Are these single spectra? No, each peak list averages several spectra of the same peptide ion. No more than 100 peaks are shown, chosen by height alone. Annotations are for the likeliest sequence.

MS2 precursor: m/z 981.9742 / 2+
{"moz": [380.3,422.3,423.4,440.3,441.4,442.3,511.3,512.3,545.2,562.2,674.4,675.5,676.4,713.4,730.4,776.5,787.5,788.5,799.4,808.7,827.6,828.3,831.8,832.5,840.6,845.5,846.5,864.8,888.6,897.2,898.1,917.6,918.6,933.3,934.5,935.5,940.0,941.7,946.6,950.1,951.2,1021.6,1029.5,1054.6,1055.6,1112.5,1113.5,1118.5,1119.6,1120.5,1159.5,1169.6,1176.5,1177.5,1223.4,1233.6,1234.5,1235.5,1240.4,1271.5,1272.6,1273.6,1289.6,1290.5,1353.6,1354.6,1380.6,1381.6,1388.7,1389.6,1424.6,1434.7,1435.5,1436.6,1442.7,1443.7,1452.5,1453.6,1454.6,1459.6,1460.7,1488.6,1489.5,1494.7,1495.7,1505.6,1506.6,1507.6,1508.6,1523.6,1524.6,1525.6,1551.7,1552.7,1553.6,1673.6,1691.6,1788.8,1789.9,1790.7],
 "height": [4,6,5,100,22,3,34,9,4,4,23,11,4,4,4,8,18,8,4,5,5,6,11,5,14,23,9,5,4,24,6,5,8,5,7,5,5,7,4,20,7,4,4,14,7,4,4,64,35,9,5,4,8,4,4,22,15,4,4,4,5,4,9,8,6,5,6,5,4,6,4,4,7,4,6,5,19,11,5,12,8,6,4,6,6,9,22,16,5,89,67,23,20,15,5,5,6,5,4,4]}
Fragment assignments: 422.3 (y(4)-H2O) | 440.3 (y(4)) | 441.4 (y(4) iso1) | 511.3 (y(5)) | 512.3 (y(5) iso1) | 674.4 (y(6)) | 675.5 (y(6) iso1) | 713.4 (b(7)-NH3) | 730.4 (b(7)) | 776.5 (y(14)++) | 787.5 (y(7)) | 788.5 (y(7) iso1) | 828.3 (b(8)-NH3) | 840.6 (y(15)++) | 845.5 (b(8)) | 846.5 (b(8) iso1) | 897.2 (y(16)++) | 934.5 (y(8)) | 935.5 (y(8) iso1) | 1021.6 (y(9)) | 1029.5 (b(10)) | 1118.5 (y(10)) | 1119.6 (y(10) iso1) | 1159.5 (b(11)-NH3) | 1176.5 (b(11)) | 1177.5 (b(11) iso1) | 1233.6 (y(11)) | 1234.5 (y(11) iso1) | 1271.5 (b(12)-H2O) | 1272.6 (b(12)-NH3) | 1273.6 (b(12)-NH3 iso1) | 1289.6 (b(12)) | 1290.5 (b(12) iso1) | 1380.6 (y(12)) | 1381.6 (y(12) iso1) | 1434.7 (b(13)-H2O) | 1494.7 (y(13)) | 1505.6 (b(14)-H2O) | 1506.6 (b(14)-NH3) | 1507.6 (b(14)-NH3 iso1) | 1523.6 (b(14)) | 1524.6 (b(14) iso1) | 1551.7 (y(14)) | 1552.7 (y(14) iso1) | 1788.8 (b(17)) | 1789.9 (b(17) iso1)
Possible identities:
  VALQGNM[+15.9949]DPSM[+15.9949]LYAPPAR: 99%
Elemental formula: C84H135N23O27S2
Monoisotopic mass: 1961.9339 Da
Share of listed intensity explained: 70%
Backbone bonds with an ion: 14 of 17
Protein match: Uroporphyrinogen decarboxylase (hemE, P29680)
Organism: Escherichia coli
Order taken from the database: V1-A2, P15-A17

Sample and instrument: The material is from Escherichia coli. The data were collected using CID fragmentation. Fragment masses are of low resolution, good to about 0.5 m/z.